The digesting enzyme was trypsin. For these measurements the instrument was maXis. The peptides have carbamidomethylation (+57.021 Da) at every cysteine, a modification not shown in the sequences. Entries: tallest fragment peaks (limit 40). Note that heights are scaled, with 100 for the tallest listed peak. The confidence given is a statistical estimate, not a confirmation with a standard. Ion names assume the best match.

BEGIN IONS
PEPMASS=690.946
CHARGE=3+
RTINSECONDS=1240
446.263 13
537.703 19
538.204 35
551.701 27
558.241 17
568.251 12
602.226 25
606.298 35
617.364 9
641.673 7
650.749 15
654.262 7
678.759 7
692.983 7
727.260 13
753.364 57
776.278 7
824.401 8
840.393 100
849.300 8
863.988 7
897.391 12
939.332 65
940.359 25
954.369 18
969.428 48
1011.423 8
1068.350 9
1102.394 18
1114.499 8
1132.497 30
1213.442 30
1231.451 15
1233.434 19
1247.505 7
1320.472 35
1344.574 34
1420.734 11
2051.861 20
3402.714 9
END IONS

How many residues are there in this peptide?
It has 16 residues.

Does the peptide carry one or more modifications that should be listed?
No, none to report.

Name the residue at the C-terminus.
The residue is lysine (K).

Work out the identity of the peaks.
446.263 [y4+], 606.298 [y5+ +C], 753.364 [y6+ +F], 840.393 [y7+ +S], 969.428 [y8+ +E], 1132.497 [y9+ +Y], 1247.505 [y10+ +D], 1344.574 [y11+ +P], 954.369 [y15++], 727.260 [b5+], 939.332 [b7+ +PD], 1102.394 [b8+ +Y], 551.701 [b8++], 1231.451 [b9+ +E], 1114.499 [y9-H2O+], 558.241 [y9-NH3++], 1213.442 [b9-H2O+]

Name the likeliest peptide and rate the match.
YDKCCPDYESFCAEVK
Confidence: secure, 99%
Other contenders: -

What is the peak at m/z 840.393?
The ion y7+ accounts for m/z 840.393: the last 7 residues (SFCAEVK), charge 1+.

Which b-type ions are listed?
b5, b7, b8 and b9.

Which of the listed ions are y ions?
y4, y5, y6, y7, y8, y9, y10, y11 and y15.

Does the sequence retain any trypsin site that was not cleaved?
1 (after K3).